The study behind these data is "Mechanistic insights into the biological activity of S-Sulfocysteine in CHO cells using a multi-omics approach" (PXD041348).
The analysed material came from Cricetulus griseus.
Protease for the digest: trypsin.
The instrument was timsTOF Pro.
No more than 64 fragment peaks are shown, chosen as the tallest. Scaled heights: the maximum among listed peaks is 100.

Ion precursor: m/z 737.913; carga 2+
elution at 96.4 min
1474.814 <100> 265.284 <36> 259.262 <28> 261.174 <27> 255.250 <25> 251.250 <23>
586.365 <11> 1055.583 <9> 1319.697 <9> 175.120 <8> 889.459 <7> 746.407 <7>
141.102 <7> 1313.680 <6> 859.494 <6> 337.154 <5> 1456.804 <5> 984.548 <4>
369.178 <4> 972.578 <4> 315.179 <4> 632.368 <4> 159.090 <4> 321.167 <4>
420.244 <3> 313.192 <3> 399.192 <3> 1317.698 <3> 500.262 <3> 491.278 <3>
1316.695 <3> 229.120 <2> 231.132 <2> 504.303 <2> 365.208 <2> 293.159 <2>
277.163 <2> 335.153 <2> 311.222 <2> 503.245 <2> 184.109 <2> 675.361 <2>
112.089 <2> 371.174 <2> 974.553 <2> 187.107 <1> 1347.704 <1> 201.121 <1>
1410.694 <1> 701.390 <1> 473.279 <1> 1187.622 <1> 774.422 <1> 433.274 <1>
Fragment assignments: y1 at 175.12; y4 at 473.28; y5 at 586.37; y6 at 701.39; y9 at 984.55; y10 at 1055.58; b1 at 420.24; b2 at 491.28; b4 at 675.36; b5 at 774.42; b6 at 889.46; b9 at 1187.62; precursor at 1474.81
Candidate sequences: {"[TMTpro]-DAPSVDIANIR": "90%"}
PTMs: a TMTpro tag on the N-terminus; Chemical formula: C57[13C]7H108N16[15N]2O21; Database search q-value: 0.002; Protein: Transketolase (Tkt, G3GUU5); Organism: Cricetulus griseus; Observed mass: 1473.811 Da